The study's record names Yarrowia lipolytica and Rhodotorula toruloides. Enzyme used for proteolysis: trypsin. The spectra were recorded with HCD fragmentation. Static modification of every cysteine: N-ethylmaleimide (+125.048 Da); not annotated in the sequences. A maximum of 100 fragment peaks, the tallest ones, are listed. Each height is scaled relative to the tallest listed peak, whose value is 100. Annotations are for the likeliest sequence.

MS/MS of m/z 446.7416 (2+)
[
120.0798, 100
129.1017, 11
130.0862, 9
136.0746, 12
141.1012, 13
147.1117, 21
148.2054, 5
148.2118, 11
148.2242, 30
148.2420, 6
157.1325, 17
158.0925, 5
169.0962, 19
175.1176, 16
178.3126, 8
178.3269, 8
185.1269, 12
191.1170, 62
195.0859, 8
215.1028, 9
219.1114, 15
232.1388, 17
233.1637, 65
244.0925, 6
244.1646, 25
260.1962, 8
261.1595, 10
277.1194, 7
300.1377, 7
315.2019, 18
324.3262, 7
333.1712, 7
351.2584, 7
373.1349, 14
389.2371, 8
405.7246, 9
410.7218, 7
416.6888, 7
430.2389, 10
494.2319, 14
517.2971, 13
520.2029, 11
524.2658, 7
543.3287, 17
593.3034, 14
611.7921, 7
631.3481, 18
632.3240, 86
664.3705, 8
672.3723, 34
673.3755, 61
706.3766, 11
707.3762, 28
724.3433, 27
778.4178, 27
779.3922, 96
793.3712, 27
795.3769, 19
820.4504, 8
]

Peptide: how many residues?
It contains 7 residues.

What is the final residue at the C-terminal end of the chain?
Lysine, i.e. K.

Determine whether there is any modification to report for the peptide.
Nope.

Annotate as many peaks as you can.
120.0798: imm(F), 779.3922: y6, 632.3240: y5, 233.1637: a2, 147.1117: y1, 373.1349: internal DQE, 517.2971: y4, 520.2029: internal FDQE, 129.1017: y1-H2O, 261.1595: b2, 130.0862: y1-NH3, 260.1962: y2, 389.2371: y3

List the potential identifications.
* IFDQEIK (0.99)

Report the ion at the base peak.
The identity of the m/z 120.0798 peak is imm(F): the immonium ion of phenylalanine.

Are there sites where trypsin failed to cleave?
No missed cleavages.

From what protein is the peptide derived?
Polyadenylate-binding protein (Rt10032_c11g4477, A0A511KJB6, Rhodotorula toruloides), residues 95 to 101 (shared; other genes: 2).

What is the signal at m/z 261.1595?
The identity of the m/z 261.1595 peak is b2: the first 2 residues (IF), charge 1+.